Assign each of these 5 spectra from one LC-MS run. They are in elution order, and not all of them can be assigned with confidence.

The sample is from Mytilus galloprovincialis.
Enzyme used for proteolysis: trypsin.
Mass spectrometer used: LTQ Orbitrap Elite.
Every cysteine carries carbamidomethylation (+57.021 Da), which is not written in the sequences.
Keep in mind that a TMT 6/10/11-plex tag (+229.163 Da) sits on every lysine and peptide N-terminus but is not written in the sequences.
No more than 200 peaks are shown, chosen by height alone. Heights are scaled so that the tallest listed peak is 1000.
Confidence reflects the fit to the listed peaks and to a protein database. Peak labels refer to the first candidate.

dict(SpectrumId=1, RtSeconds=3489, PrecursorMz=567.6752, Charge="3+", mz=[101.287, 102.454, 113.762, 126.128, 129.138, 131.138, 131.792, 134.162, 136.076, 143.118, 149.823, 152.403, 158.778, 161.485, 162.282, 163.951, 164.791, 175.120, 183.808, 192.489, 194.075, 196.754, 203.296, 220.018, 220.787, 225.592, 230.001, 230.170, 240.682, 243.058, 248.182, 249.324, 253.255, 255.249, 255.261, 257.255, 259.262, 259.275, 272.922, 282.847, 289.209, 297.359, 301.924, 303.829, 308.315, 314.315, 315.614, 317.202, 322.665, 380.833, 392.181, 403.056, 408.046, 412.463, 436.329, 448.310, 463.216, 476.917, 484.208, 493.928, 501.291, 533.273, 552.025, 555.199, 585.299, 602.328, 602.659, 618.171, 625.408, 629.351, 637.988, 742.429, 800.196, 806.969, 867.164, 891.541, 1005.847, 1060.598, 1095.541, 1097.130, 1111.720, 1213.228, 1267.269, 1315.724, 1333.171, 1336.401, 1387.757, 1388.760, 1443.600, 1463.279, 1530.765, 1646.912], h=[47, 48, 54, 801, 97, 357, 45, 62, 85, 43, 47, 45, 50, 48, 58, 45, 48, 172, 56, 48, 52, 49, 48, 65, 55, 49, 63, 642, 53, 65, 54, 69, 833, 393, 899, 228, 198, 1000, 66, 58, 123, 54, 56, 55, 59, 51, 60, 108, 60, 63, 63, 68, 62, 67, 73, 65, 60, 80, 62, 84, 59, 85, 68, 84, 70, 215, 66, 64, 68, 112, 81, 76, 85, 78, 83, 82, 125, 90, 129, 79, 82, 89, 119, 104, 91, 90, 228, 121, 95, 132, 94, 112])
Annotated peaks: tag reporter at 126.13; tag reporter at 129.14; tag reporter at 131.14; y1 at 175.12; cleaved tag at 230.17; a1 at 289.21; b1 at 317.20; b3 at 501.29; y5-NH3 at 585.30; y5 at 602.33; b4 at 629.35; b5 at 742.43
Sequence: SPSQLKPTTQR
How sure: fair

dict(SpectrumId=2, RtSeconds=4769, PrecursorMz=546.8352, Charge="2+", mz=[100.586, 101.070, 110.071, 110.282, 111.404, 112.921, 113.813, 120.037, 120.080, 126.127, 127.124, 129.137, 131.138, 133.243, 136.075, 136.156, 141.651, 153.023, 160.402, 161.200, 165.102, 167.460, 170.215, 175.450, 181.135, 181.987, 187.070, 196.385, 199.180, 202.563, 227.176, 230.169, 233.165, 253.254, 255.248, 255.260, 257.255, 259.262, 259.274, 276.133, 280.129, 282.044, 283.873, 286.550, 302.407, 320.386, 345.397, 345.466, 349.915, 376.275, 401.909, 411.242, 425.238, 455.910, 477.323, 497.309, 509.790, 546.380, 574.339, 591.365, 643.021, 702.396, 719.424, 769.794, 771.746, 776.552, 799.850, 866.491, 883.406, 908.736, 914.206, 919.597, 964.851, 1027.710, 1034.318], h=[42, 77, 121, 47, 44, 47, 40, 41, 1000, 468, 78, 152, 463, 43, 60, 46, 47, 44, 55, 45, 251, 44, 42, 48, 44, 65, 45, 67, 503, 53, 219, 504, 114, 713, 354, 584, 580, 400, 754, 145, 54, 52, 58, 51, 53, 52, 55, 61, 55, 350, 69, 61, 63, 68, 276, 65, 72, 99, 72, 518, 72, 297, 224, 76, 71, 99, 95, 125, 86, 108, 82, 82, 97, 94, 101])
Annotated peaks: no ion series assigned
Sequence: no reliable match

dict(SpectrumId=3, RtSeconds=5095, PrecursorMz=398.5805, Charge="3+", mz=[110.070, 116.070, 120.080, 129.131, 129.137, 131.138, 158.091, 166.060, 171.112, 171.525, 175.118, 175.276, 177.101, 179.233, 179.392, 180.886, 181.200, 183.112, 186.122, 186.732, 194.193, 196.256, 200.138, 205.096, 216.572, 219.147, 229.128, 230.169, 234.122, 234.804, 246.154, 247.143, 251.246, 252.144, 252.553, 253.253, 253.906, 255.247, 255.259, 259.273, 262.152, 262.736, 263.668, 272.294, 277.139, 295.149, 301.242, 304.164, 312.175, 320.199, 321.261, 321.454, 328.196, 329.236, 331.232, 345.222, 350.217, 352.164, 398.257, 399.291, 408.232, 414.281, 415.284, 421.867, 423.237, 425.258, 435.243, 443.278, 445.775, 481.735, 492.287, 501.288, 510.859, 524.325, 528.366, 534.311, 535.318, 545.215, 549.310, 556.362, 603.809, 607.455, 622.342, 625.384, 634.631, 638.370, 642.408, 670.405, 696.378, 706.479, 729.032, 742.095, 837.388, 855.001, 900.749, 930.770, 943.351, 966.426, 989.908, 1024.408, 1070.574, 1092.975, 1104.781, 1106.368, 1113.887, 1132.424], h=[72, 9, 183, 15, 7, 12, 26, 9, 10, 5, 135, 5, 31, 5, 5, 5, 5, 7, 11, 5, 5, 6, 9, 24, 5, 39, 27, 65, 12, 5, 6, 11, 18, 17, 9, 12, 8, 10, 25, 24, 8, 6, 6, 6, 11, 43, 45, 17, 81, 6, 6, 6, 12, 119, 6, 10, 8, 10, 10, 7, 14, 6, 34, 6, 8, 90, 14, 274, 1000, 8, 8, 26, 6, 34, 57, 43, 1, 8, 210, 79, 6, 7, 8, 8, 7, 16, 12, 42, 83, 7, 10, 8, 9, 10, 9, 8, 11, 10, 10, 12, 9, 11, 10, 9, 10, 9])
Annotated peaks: immonium H at 110.07; tag reporter at 129.13; tag reporter at 129.14; tag reporter at 131.14; y1-NH3 at 158.09; y1 at 175.12; cleaved tag at 230.17; y2-NH3 at 295.15; a1 at 301.24; y2 at 312.18; b1 at 329.24; internal VLH at 350.22; y3-NH3 at 408.23; a2 at 415.28; y3 at 425.26; b2 at 443.28; y4 at 524.33; a3 at 528.37; b3 at 556.36; y5 at 638.37; a4 at 642.41; b4 at 670.41
Sequence: VNLNVLHR
How sure: good

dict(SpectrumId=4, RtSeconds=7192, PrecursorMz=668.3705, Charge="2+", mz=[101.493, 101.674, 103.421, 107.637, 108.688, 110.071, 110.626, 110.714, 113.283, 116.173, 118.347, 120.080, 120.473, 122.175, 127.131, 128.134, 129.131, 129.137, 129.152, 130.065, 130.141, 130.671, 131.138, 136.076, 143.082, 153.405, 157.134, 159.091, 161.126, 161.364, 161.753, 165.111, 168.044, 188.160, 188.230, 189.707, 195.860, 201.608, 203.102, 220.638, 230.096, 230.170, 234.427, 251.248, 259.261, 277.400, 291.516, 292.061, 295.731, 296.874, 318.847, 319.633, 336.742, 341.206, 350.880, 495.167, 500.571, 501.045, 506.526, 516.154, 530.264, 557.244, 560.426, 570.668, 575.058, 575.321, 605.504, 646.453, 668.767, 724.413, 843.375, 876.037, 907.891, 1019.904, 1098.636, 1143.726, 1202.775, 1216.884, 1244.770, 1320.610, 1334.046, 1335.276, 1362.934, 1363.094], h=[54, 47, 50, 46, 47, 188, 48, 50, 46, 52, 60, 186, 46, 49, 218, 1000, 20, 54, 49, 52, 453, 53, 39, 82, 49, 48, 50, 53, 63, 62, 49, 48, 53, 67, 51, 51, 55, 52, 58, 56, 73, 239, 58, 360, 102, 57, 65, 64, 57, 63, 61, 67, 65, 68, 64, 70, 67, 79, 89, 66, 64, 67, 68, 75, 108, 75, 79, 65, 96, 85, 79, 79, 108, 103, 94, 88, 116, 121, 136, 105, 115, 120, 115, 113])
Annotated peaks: no ion series assigned
Sequence: no reliable match

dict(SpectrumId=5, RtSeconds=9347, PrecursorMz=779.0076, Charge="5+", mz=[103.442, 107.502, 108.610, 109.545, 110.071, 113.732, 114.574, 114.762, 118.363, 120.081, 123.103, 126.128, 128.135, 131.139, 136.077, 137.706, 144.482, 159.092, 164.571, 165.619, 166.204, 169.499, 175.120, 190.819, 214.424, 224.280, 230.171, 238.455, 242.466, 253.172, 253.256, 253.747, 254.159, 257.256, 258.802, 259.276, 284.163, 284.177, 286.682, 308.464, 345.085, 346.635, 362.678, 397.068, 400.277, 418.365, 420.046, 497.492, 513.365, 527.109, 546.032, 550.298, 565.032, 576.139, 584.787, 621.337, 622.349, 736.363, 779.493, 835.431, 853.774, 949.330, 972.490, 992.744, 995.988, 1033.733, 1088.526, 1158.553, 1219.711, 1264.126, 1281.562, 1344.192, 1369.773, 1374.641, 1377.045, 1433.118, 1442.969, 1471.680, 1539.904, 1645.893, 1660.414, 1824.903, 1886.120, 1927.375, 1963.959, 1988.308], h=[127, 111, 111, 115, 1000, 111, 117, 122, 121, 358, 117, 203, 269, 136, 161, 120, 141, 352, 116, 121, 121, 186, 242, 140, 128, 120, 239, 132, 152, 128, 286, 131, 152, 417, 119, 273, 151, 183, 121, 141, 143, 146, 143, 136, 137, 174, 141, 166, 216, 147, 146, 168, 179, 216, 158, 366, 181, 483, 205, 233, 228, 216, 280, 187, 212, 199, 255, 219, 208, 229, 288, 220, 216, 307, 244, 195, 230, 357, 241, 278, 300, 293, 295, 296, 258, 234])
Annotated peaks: immonium H at 110.07; immonium F at 120.08; tag reporter at 126.13; tag reporter at 128.14; tag reporter at 131.14; immonium Y at 136.08; immonium W at 159.09; y1 at 175.12; cleaved tag at 230.17; b2 at 400.28; b3 at 513.37; y4 at 550.30; y5 at 621.34; y6 at 736.36; y7 at 835.43; y8 at 972.49; y10 at 1158.55; y12 at 1374.64; y13 at 1471.68
Sequence: GIIQGKPTEIHSFWYGFPDTADHVDAVFER
How sure: good